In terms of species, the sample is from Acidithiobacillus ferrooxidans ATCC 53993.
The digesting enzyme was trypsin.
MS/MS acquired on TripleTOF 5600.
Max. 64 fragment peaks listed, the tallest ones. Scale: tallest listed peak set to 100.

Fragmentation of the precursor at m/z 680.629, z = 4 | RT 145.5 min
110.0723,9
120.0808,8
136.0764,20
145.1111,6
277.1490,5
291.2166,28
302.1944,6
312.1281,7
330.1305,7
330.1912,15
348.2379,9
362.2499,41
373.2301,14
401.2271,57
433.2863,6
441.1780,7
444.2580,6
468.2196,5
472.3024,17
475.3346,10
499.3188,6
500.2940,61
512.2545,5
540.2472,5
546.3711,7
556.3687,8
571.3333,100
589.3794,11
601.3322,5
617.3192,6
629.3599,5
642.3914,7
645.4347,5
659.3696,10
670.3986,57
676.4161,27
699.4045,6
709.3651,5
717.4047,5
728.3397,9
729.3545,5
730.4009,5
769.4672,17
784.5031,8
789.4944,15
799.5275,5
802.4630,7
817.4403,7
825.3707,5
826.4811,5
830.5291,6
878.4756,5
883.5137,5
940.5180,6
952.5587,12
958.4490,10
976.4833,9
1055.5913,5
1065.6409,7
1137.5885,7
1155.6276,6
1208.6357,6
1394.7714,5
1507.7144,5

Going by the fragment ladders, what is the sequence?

Precursor (4+) at m/z 680.629: neutral mass 2718.487 Da.

y ions in order from the C-terminus, measured from water plus a proton (19.018):
y1 291.2166: +272.1988 = K(+144.10)
y2 362.2499: +71.0333 = A
y3 475.3346: +113.0847 = L/I
y4 589.3794: +114.0448 = N
y5 676.4161: +87.0367 = S
y6 789.4944: +113.0783 = L/I
y7 952.5587: +163.0643 = Y
y8 1065.6409: +113.0822 = L/I
y ion 1394.7714: +329.1305 = an unread stretch
Gap between the last y ion and the whole peptide (MH+): 1324.72 = an unread stretch

Start at 1.007 (a proton) and follow the b series from the N-terminus:
b2 330.1912: +329.1839 = a gap (could be A + N, or G + Q, after taking off the terminal +144.10, in either order)
b3 401.2271: +71.0359 = A
b4 500.2940: +99.0669 = V
b5 571.3333: +71.0393 = A
b6 670.3986: +99.0653 = V
b7 769.4672: +99.0686 = V
b8 826.4811: +57.0139 = G
b9 883.5137: +57.0326 = G
b10 940.5180: +57.0043 = G
b12 1155.6276: +215.1096 = a gap (could be N + T, or Q + S, in either order)

Across the two ladders, b 1155.6276 to the complement of y 1394.7714: 170.10 = a gap (could be A + V, or G + L/I, in either order)

Sequence with mass gaps: [gap 329.1839]AVAVVGGG[gap 215.1096][gap 170.10][gap 329.1305]LYLSNLAK(itraq4). Any L could be I.

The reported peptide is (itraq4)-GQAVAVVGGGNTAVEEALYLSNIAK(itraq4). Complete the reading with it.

329.1839 = (itraq4)-GQ (calculated 329.182)
215.1096 = NT (calculated 215.091)
170.10 = AV (calculated 170.106)
329.1305 = EEA (calculated 329.122)
Its calculated mass is 2718.480 Da, and the precursor gives 2718.487.

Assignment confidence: 99%
Fragment annotation: 291.2166 is y(1), 362.2499 is y(2), 475.3346 is y(3), 589.3794 is y(4), 676.4161 is y(5), 789.4944 is y(6), 952.5587 is y(7), 1065.6409 is y(8), 1394.7714 is y(11), 330.1912 is b(2), 401.2271 is b(3), 500.2940 is b(4), 571.3333 is b(5), 670.3986 is b(6), 769.4672 is b(7), 826.4811 is b(8), 883.5137 is b(9), 940.5180 is b(10), 1155.6276 is b(12), 1208.6357 is b(13)-18, 302.1944 is a(2), 373.2301 is a(3), 472.3024 is a(4), 330.1305 is int(EEA), 136.0764 is imm. Y, 145.1111 is tag ion